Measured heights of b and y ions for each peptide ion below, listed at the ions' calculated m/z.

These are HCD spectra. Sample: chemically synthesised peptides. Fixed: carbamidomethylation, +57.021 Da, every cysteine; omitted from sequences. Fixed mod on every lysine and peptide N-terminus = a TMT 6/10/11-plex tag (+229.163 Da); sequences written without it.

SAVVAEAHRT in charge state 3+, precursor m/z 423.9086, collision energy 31
207.116 = 6 y3++
242.635 = 9 y4++
276.167 = 5 y2
307.156 = 4 y5++
317.202 = 2 b1
342.675 = 11 y6++
388.239 = 37 b2
392.209 = 3 y7++
413.226 = 17 y3
484.263 = 34 y4
487.308 = 100 b3
586.376 = 39 b4
613.305 = 29 y5
657.413 = 13 b5
684.342 = 35 y6
783.411 = 4 y7
786.456 = 4 b6

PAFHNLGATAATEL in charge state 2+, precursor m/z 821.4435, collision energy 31
132.102 = 2 y1
261.145 = 5 y2
362.192 = 9 y3
398.260 = 7 b2
433.229 = 2 y4
483.772 = 77 b7++
519.290 = 100 b8++
545.328 = 16 b3
569.814 = 77 b9++
605.333 = 84 b10++
640.851 = 86 b11++
691.375 = 21 b12++
733.373 = 4 y8
755.896 = 16 b13++
796.430 = 25 b5
909.514 = 23 b6
966.536 = 14 b7
1037.573 = 21 b8
1138.621 = 11 b9
1209.658 = 11 b10
1280.695 = 12 b11

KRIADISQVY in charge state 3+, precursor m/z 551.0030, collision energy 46
182.081 = 16 y1
281.150 = 2 y2
294.218 = 1 b1++
372.268 = 4 b2++
464.329 = 5 b4++
521.842 = 100 b5++
578.384 = 7 b6++
587.428 = 2 b1
621.900 = 10 b7++
685.930 = 4 b8++
1042.677 = 7 b5
1242.793 = 1 b7

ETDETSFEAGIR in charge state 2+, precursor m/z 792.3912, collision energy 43
175.119 = 100 y1
288.203 = 9 y2
345.224 = 16 y3
359.213 = 52 b1
416.262 = 93 y4
460.260 = 14 b2
545.304 = 8 y5
575.287 = 75 b3
692.373 = 8 y6
704.330 = 35 b4
779.405 = 10 y7
805.378 = 22 b5
880.452 = 21 y8
892.410 = 36 b6
1009.495 = 33 y9
1039.478 = 9 b7
1124.522 = 8 y10
1168.521 = 12 b8
1225.570 = 12 y11
1239.558 = 5 b9
1296.579 = 5 b10

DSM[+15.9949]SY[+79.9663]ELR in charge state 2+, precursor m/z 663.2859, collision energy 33
175.119 = 63 y1
288.203 = 100 y2
345.197 = 50 b1
417.246 = 2 y3
432.229 = 10 b2
579.265 = 6 b3
660.275 = 7 y4
666.297 = 4 b4
747.307 = 5 y5
909.326 = 2 b5
981.375 = 8 y7
1038.369 = 16 b6
1151.453 = 7 b7

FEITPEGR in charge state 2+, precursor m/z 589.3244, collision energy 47
175.119 = 33 y1
232.140 = 75 y2
361.183 = 4 y3
377.239 = 23 b1
458.236 = 26 y4
506.281 = 100 b2
559.283 = 7 y5
619.365 = 35 b3
672.367 = 13 y6
720.413 = 14 b4
801.410 = 6 y7

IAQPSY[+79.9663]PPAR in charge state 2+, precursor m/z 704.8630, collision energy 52
175.119 = 86 y1
246.156 = 8 y2
343.209 = 18 y3
343.254 = 100 b1
414.291 = 93 b2
440.262 = 58 y4
542.350 = 77 b3
639.403 = 1 b4
683.291 = 3 y5
726.435 = 8 b5
867.376 = 5 y7

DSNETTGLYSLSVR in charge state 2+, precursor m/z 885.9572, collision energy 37
175.119 = 95 y1
274.187 = 13 y2
345.197 = 89 b1
361.219 = 17 y3
432.229 = 24 b2
474.303 = 12 y4
546.272 = 35 b3
561.336 = 18 y5
675.315 = 53 b4
724.399 = 19 y6
776.362 = 31 b5
837.483 = 8 y7
894.504 = 32 y8
934.432 = 100 b7
995.552 = 30 y9
1047.516 = 70 b8
1096.600 = 45 y10
1210.579 = 26 b9
1225.642 = 16 y11
1297.611 = 19 b10
1339.685 = 17 y12
1410.695 = 6 b11
1426.717 = 71 y13
1497.727 = 7 b12
1596.795 = 14 b13

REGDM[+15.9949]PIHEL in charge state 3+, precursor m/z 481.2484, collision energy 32
132.102 = 9 y1
193.639 = 1 b1++
258.161 = 2 b2++
261.145 = 4 y2
304.674 = 1 y5++
344.185 = 53 b4++
398.203 = 16 y3
417.702 = 28 b5++
466.229 = 13 b6++
511.287 = 1 y4
522.771 = 100 b7++
591.300 = 52 b8++
608.340 = 4 y5
655.822 = 4 b9++
687.362 = 7 b4
755.376 = 2 y6
834.398 = 1 b5
1044.535 = 4 b7

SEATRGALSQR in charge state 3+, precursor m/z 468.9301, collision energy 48
175.119 = 100 y1
303.178 = 9 y2
317.202 = 28 b1
387.719 = 13 b5++
390.210 = 29 y3
394.230 = 5 y7++
416.230 = 12 b6++
446.245 = 77 b2
451.748 = 20 b7++
480.273 = 7 y9++
503.294 = 21 y4
508.290 = 7 b8++
517.282 = 46 b3
574.331 = 16 y5
615.836 = 4 b10++
618.330 = 13 b4
631.352 = 55 y6
831.452 = 8 b6

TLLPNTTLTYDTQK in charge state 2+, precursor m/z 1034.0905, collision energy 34
331.218 = 25 b1
376.276 = 16 y1
444.302 = 71 b2
504.334 = 7 y2
557.386 = 100 b3
605.382 = 35 y3
654.439 = 1 b4
720.409 = 10 y4
755.901 = 3 y11++
768.482 = 4 b5
869.529 = 3 b6
883.472 = 8 y5
970.577 = 3 b7
984.520 = 12 y6
1083.661 = 3 b8
1097.604 = 5 y7
1184.709 = 3 b9
1198.652 = 4 y8
1299.699 = 3 y9
1347.772 = 1 b10
1413.742 = 2 y10
1462.799 = 5 b11
1510.795 = 31 y11
1623.879 = 3 y12
1736.963 = 1 y13

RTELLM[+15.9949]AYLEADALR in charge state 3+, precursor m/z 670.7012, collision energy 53
175.119 = 97 y1
193.639 = 8 b1++
244.163 = 8 b2++
288.203 = 9 y2
308.684 = 100 b3++
359.240 = 58 y3
365.226 = 30 b4++
386.271 = 11 b1
421.768 = 22 b5++
474.267 = 4 y4
487.319 = 4 b2
495.286 = 8 b6++
530.805 = 2 b7++
545.304 = 12 y5
616.362 = 20 b3
674.347 = 6 y6
729.446 = 11 b4
787.431 = 4 y7
842.530 = 6 b5
1021.531 = 1 y9